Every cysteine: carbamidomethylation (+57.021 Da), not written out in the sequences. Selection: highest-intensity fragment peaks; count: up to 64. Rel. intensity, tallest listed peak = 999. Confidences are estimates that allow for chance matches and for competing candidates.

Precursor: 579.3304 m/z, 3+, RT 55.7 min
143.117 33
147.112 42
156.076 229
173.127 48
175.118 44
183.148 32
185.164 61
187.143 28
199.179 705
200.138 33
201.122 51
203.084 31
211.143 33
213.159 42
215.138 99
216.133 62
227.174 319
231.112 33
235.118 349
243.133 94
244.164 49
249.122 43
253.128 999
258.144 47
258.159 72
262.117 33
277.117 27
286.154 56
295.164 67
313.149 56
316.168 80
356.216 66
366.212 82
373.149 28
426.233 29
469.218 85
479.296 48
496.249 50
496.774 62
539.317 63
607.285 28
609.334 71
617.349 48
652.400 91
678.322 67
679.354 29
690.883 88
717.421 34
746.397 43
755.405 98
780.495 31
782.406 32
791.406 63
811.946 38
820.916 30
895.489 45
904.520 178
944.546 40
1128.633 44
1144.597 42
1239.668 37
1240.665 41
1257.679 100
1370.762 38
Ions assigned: y(1) +H 156.076, y(2) +P 253.128, y(3) +L 366.212, y(4) +L 479.296, y(8) 904.520, y(11)²⁺ +NSK 617.349, y(12)²⁺ +F 690.883, y(13)²⁺ +E 755.405, y(14)²⁺ +L 811.946, b(2) +IL 227.174, b(3) +E 356.216, b(10) 1144.597, b(11) +L 1257.679, b(12) +L 1370.762, y(2)-H2O 235.118, y(13)-H2O²⁺ 746.397, b(11)-H2O 1239.668, a(2) 199.179, internal LP-CO 183.148, internal TL-CO 187.143, internal LP 211.143, internal TL 215.138, internal SK 216.133, internal LE 243.133, internal EF-CO 249.122, internal FN 262.117, internal EF 277.117, internal PNT 313.149, internal PNTL 426.233, internal PNTLL 539.317, internal PNTLLL 652.400, b(11)-H2O M+1 1240.665
Best hit: ILEFNSKPNTLLLPH
Certainty: confident, 99%
Also possible: -
Formula: C81H130N20O22; Calculated mass: 1734.9669 Da; Matched intensity: 74%; Bonds covered: 10 of 14; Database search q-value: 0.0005; Precursor neutral mass: 1734.969 Da; Specificity: one end was not made by the enzyme; Stretches of unproven order: N5-K7, P8-T10

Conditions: Conditions of this sample: organism: mouse gut microbiome with Escherichia coli spike-in; material: feces peptides spiked with E. coli peptides; treatment: 13C-labeled E. coli peptide spike-in; dose: 50 atom% 13C. Digestion: trypsin. Fragmentation was carried out by HCD, with Orbitrap Fusion as the instrument.